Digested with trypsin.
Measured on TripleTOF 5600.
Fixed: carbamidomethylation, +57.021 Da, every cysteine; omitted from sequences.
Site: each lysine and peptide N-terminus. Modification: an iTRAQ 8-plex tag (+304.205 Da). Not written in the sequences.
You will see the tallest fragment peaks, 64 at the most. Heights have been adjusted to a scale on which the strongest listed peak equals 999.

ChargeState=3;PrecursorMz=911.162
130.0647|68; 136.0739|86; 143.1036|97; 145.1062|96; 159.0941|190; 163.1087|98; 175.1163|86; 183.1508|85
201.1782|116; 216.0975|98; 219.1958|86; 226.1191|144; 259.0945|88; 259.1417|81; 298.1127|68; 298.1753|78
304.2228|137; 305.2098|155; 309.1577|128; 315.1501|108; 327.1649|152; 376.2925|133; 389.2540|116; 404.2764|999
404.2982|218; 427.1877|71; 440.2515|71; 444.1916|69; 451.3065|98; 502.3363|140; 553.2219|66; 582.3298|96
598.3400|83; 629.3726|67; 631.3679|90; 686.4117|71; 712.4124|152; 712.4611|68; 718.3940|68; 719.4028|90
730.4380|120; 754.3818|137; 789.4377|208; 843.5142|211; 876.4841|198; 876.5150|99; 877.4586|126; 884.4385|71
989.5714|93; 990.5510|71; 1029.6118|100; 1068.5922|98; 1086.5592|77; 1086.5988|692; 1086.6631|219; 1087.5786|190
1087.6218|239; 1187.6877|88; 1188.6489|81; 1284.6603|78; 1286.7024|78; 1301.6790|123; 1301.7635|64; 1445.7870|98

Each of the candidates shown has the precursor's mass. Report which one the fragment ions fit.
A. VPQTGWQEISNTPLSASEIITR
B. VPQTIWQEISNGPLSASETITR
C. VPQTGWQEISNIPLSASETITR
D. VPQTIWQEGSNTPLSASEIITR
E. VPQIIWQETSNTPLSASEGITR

Option D: VPQTIWQEGSNTPLSASEIITR. The counts of b and y ions that match are 10 for A, 8 for B, 4 for C, 14 for D and 3 for E.

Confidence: 99%
Matched peaks:
159.0941 imm(W)
175.1163 y1
216.0975 internal-NT
226.1191 internal-PQ
259.1417 y2-17
298.1753 internal-PLS
305.2098 tag ion
309.1577 internal-PQT-18
327.1649 internal-PQT
376.2925 a1
389.2540 y3
404.2764 b1
440.2515 internal-PQTI
502.3363 y4
631.3679 y5
730.4380 b4
754.3818 internal-PQTIWQ
789.4377 y7
843.5142 b5
876.4841 y8
989.5714 y9
1029.6118 b6
1068.5922 y10-18
1086.5988 y10
1284.6603 y12-17
1286.7024 b8
1445.7870 y14